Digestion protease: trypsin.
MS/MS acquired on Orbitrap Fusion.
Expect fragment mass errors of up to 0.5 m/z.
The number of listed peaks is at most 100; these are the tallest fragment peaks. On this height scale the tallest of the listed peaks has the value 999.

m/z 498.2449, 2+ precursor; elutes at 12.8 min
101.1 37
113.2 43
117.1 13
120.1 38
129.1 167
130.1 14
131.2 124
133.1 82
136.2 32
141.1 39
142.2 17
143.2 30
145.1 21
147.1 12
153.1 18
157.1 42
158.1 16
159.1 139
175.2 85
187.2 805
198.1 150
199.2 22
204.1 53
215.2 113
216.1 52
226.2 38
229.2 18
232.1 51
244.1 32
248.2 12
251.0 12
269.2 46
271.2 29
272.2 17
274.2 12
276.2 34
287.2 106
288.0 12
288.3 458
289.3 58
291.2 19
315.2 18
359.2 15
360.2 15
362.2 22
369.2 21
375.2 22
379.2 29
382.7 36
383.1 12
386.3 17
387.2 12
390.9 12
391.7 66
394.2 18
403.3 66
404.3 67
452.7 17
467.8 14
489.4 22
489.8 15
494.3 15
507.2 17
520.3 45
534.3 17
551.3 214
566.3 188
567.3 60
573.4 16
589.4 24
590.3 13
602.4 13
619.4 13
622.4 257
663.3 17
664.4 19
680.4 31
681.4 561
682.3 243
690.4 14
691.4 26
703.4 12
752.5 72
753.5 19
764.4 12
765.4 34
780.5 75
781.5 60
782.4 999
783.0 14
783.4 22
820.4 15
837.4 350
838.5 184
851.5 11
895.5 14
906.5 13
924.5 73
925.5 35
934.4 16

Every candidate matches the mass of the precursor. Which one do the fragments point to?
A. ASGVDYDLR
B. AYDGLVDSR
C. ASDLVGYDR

Answer: A, ASGVDYDLR. Matched fragment ions of the b and y series: 12 for A, 5 for B and 6 for C.

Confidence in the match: 0.99
Fragment matches: 131.2 a2 | 136.2 immonium Y | 141.1 b2-H2O | 157.1 y1-H2O | 159.1 b2 | 175.2 y1 | 198.1 b3-H2O | 216.1 b3 | 271.2 y2-NH3 | 287.2 a4 | 288.3 y2 | 403.3 y3 | 489.4 precursor-H2O^2 | 566.3 y4 | 567.3 y4 iso1 | 681.4 y5 | 682.3 y5 iso1 | 780.5 y6 | 837.4 y7 | 838.5 y7 iso1 | 924.5 y8 | 925.5 y8 iso1